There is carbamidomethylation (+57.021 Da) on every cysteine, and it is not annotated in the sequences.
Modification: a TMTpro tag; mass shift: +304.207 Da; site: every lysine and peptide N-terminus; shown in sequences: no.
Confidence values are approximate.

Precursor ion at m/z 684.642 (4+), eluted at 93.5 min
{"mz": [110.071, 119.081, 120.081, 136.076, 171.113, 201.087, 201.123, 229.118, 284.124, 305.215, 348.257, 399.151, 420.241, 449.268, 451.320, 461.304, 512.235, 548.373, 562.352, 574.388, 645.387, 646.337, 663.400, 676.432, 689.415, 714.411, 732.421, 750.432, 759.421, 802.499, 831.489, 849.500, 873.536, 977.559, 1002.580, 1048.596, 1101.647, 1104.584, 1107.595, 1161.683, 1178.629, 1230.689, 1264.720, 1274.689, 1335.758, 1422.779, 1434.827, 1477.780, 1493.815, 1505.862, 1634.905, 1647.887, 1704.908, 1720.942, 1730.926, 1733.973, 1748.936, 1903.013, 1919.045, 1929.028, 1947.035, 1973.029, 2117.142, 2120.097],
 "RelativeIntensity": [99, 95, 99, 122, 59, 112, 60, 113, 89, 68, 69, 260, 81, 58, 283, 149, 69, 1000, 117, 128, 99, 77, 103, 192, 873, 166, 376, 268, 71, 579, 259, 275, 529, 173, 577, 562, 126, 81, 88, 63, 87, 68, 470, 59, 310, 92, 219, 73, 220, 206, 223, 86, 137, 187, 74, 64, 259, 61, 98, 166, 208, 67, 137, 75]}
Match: none found
Precursor neutral mass: 2734.539 Da

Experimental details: organism=Rattus norvegicus. Recorded for this sample: material: hippocampus; time: aged (70 weeks old at start); tmt mix: ethanol gavage and water gavage rats; fraction: 2. The protein sample was treated with trypsin for digestion. Spectra from Q Exactive HF.